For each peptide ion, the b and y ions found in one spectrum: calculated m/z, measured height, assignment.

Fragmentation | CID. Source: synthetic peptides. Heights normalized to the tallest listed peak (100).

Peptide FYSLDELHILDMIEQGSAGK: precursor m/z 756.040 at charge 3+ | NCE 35
275.171/1.0 "y3"
311.139/8.0 "b2"
362.203/2.0 "y4"
395.209/1.0 "y8++"
398.171/3.0 "b3"
419.225/8.0 "y5"
518.242/2.0 "y10++"
547.283/8.0 "y6"
559.779/3.0 "b9++"
616.322/3.0 "b10++"
626.282/2.0 "b5"
673.835/11.0 "b11++"
676.326/22.0 "y7"
699.856/4.0 "y13++"
739.355/12.0 "b12++"
789.410/9.0 "y8"
795.897/3.0 "b13++"
820.919/5.0 "y15++"
860.419/6.0 "b14++"
868.409/1.0 "b7"
878.433/6.0 "y16++"
920.451/4.0 "y9"
924.448/7.0 "b15++"
934.975/11.0 "y17++"
952.959/4.0 "b16++"
978.491/100.0 "y18++"
996.475/3.0 "b17++"
1005.468/2.0 "b8"
1031.993/5.0 "b18++"
1035.478/8.0 "y10"
1060.504/6.0 "b19++"
1118.552/2.0 "b9"
1148.562/3.0 "y11"
1231.636/2.0 "b10"
1346.663/2.0 "b11"
1477.703/2.0 "b12"

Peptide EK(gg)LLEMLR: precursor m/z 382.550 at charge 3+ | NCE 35
175.119/14.0 "y1"
186.598/2.0 "b2++"
210.125/15.0 "y3++"
243.140/6.0 "b3++"
274.647/16.0 "y4++"
288.203/22.0 "y2"
299.682/9.0 "b4++"
331.189/14.0 "y5++"
364.203/100.0 "b5++"
372.188/6.0 "b2"
419.243/57.0 "y3"
429.723/6.0 "b6++"
485.272/4.0 "b3"
486.265/3.0 "b7++"
508.800/3.0 "y7++"
548.286/39.0 "y4"
598.356/9.0 "b4"
661.370/1.0 "y5"
727.398/2.0 "b5"

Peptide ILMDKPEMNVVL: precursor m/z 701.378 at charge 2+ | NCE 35
227.175/5.0 "b2"
231.170/7.0 "y2"
330.239/1.0 "y3"
358.216/3.0 "b3"
444.282/2.0 "y4"
473.243/7.0 "b4"
522.773/5.0 "y9++"
536.762/11.0 "b9++"
575.322/2.0 "y5"
586.296/100.0 "b10++"
588.294/8.0 "y10++"
601.338/14.0 "b5"
635.830/79.0 "b11++"
644.836/6.0 "y11++"
801.417/5.0 "y7"
827.433/2.0 "b7"
929.512/3.0 "y8"
958.474/5.0 "b8"
1044.539/9.0 "y9"
1072.517/6.0 "b9"
1171.585/36.0 "b10"
1175.580/10.0 "y10"
1270.653/1.0 "b11"

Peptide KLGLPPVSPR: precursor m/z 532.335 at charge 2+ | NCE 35
242.186/3.0 "b2"
326.692/5.0 "y6++"
359.204/2.0 "y3"
412.292/28.0 "b4"
468.287/1.0 "y9++"
509.345/2.0 "b5"
555.325/4.0 "y5"
652.378/100.0 "y6"
705.466/1.0 "b7"
765.462/3.0 "y7"
792.498/1.0 "b8"
822.483/26.0 "y8"
935.567/18.0 "y9"

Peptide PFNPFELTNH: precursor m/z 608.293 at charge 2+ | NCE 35
245.128/25.0 "b2"
270.120/4.0 "y2"
359.171/47.0 "b3"
371.167/10.0 "y3"
429.211/4.0 "y7++"
456.224/5.0 "b4"
484.251/21.0 "y4"
486.233/20.0 "y8++"
559.767/10.0 "y9++"
603.293/1.0 "b5"
613.294/2.0 "y5"
732.335/11.0 "b6"
760.362/14.0 "y6"
845.419/10.0 "b7"
857.415/100.0 "y7"
946.467/7.0 "b8"
971.458/51.0 "y8"
1060.510/37.0 "b9"
1118.526/5.0 "y9"

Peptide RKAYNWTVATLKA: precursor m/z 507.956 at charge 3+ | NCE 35
218.150/25.7 "y2"
252.163/1.4 "y5++"
285.203/2.9 "b2"
301.697/5.7 "y6++"
317.177/2.9 "b5++"
331.234/12.9 "y3"
352.221/4.3 "y7++"
356.240/5.7 "b3"
410.217/28.6 "b6++"
432.282/35.7 "y4"
445.261/10.0 "y8++"
460.741/48.6 "b7++"
502.282/34.3 "y9++"
503.319/2.9 "y5"
519.304/7.1 "b4"
545.793/25.7 "b9++"
583.814/1.4 "y10++"
596.317/35.7 "b10++"
602.387/100.0 "y6"
619.332/1.4 "y11++"
633.347/24.3 "b5"
652.859/77.1 "b11++"
683.380/1.4 "y12++"
703.435/48.6 "y7"
716.907/24.3 "b12++"
819.426/17.1 "b6"
889.514/4.3 "y8"
920.474/10.0 "b7"
1019.542/2.9 "b8"
1090.579/2.9 "b9"

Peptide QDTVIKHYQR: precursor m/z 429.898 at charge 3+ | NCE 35
302.154/57.1 "y4++"
411.727/28.6 "b7++"
422.743/100.0 "y6++"
522.801/42.8 "y8++"
580.315/14.3 "y9++"

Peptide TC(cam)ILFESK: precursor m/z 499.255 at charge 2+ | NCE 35
234.145/17.0 "y2"
262.086/40.0 "b2"
363.187/7.0 "y3"
375.170/19.0 "b3"
448.731/10.0 "y7++"
488.254/9.0 "b4"
510.256/22.0 "y4"
623.340/51.0 "y5"
635.322/4.0 "b5"
736.424/100.0 "y6"
764.365/7.0 "b6"
851.397/1.0 "b7"
896.455/2.0 "y7"

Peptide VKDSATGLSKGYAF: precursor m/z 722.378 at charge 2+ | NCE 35
228.171/4.0 "b2"
237.123/3.0 "y2"
343.198/7.0 "b3"
421.724/1.0 "y8++"
430.230/8.0 "b4"
501.267/11.0 "b5"
507.766/2.0 "y10++"
522.788/6.0 "b11++"
551.282/4.0 "y11++"
585.303/13.0 "y5"
602.314/14.0 "b6"
604.320/57.0 "b12++"
608.796/2.0 "y12++"
639.838/100.0 "b13++"
659.336/8.0 "b7"
672.335/41.0 "y6"
772.420/34.0 "b8"
785.419/5.0 "y7"
842.441/29.0 "y8"
859.452/12.0 "b9"
943.488/32.0 "y9"
987.547/11.0 "b10"
1014.525/13.0 "y10"
1044.568/4.0 "b11"
1101.557/21.0 "y11"
1207.632/15.0 "b12"
1216.584/41.0 "y12"
1278.669/1.0 "b13"

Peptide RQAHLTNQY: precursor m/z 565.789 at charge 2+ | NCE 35
247.135/2.0 "b4++"
285.167/2.0 "b2"
303.677/2.0 "b5++"
310.140/5.0 "y2"
354.201/4.0 "b6++"
356.204/5.0 "b3"
411.222/12.0 "b7++"
424.183/4.0 "y3"
475.252/100.0 "b8++"
493.263/19.0 "b4"
525.230/6.0 "y4"
606.347/29.0 "b5"
638.314/5.0 "y5"
707.395/16.0 "b6"
775.373/4.0 "y6"
821.438/13.0 "b7"
846.410/2.0 "y7"

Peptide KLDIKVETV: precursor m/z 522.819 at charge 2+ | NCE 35
219.134/30.0 "y2"
242.186/15.0 "b2"
348.177/4.0 "y3"
349.234/2.0 "b6++"
357.213/40.0 "b3"
413.755/9.0 "b7++"
447.245/10.0 "y4"
458.771/20.0 "y8++"
464.279/36.0 "b8++"
470.297/38.0 "b4"
575.340/30.0 "y5"
598.392/21.0 "b5"
688.424/62.0 "y6"
697.461/24.0 "b6"
803.451/100.0 "y7"
826.503/42.0 "b7"
916.535/96.0 "y8"
927.551/7.0 "b8"

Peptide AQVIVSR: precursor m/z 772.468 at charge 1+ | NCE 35
262.151/6.0 "y2"
299.171/100.0 "b3"
361.219/9.0 "y3"
412.255/51.0 "b4"
474.303/6.0 "y4"
511.324/21.0 "b5"
573.372/14.0 "y5"
598.356/8.0 "b6"
701.430/4.0 "y6"